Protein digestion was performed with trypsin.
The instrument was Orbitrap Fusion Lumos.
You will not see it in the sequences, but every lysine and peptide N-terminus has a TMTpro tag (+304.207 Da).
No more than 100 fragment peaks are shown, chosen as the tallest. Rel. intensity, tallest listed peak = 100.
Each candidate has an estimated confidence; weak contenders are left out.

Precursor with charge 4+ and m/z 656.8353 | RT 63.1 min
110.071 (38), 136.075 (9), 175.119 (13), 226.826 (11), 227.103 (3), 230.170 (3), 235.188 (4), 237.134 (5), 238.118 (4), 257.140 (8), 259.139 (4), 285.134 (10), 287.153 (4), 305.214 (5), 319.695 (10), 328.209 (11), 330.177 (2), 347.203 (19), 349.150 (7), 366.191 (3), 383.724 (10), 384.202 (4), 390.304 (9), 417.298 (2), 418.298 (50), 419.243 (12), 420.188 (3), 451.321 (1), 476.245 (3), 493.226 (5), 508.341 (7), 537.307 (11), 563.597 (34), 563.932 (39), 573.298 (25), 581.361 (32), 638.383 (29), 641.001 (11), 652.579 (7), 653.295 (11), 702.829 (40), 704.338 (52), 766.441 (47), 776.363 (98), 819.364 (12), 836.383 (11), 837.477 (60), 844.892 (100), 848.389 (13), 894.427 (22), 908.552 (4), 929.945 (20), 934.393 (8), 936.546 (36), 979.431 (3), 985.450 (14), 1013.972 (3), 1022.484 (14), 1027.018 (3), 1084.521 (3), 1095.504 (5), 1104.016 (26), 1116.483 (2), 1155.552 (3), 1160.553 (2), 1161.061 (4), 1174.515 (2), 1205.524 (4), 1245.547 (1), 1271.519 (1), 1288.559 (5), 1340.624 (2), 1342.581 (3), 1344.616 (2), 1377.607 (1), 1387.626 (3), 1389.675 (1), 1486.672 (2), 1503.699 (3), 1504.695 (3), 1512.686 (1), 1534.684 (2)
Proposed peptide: IYGQAVHFVNTRDDMPEATR (prob. 0.99)
Modified residues: only the fixed ones; Matched intensity: 86%; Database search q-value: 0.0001; Observed mass: 2623.312 Da; Residues the ladder does not order: N10-R12, A18-T19
Matched peaks: 110.071 -> imm(H), 136.075 -> imm(Y), 175.119 -> y(1), 227.103 -> PE internal, 237.134 -> VH internal, 257.140 -> HF-CO internal, 259.139 -> y(2)-NH3, 285.134 -> HF internal, 287.153 -> y(5)(2+), 305.214 -> tag ion, 330.177 -> y(3)-NH3, 347.203 -> y(3), 349.150 -> YGQ internal, 384.202 -> VHF internal, 390.304 -> a(1), 418.298 -> b(1), 420.188 -> YGQA internal, 476.245 -> y(4), 537.307 -> b(7)(2+), 563.597 -> y(14)(3+), 563.932 -> y(14)(3+) M+1, 573.298 -> y(5), 581.361 -> b(2), 638.383 -> b(3), 641.001 -> b(14)(3+), 652.579 -> precursor-NH3(4+), 653.295 -> y(11)(2+), 702.829 -> y(12)(2+), 704.338 -> y(6), 766.441 -> b(4), 776.363 -> y(13)(2+), 819.364 -> y(7), 836.383 -> y(14)-NH3(2+), 837.477 -> b(5), 844.892 -> y(14)(2+), 894.427 -> y(15)(2+), 908.552 -> a(6), 929.945 -> y(16)(2+), 934.393 -> y(8), 936.546 -> b(6), 1013.972 -> y(18)-NH3(2+), 1022.484 -> y(18)(2+), 1095.504 -> y(19)-NH3(2+), 1104.016 -> y(19)(2+), 1174.515 -> y(10)-NH3, 1288.559 -> y(11)-NH3, 1387.626 -> y(12)-NH3, 1534.684 -> y(13)-NH3